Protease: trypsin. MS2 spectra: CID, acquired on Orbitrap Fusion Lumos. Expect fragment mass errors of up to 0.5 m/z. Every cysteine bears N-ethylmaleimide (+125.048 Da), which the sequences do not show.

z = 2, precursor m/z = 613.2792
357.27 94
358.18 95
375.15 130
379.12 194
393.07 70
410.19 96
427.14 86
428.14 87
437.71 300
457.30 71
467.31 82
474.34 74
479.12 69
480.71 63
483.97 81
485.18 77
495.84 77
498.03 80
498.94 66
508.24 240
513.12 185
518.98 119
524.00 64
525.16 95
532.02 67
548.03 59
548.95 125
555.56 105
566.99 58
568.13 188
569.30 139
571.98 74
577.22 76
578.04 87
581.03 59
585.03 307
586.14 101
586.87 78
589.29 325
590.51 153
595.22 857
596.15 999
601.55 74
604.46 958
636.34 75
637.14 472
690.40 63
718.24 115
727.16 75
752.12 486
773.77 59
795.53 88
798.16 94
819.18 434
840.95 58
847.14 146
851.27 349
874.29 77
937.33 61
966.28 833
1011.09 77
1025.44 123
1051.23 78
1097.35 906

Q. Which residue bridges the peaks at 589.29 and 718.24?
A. A residue mass of 129.04, that of glutamate (E), matches the observed gap of 128.95.

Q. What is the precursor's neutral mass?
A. In daltons, 1224.544, from (m/z − 1.00728) × 2.

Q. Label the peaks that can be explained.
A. y(3) +GFR at 379.12, y(4) +E at 508.24, y(5) +E at 637.14, y(6) +D at 752.12, y(7) +V at 851.27, y(8) +D at 966.28, y(9) +M at 1097.35, b(3) +KMD at 375.15, b(5) +VD at 589.29, b(6) +E at 718.24, b(7) +E at 847.14, b(9) +GF at 1051.23, b(3)-NH3 at 358.18, b(4)-NH3 at 457.30, parent-H2O++ at 604.46

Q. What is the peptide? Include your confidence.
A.
- KMDVDEEGFR - 99%

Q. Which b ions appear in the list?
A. b3, b5, b6, b7 and b9.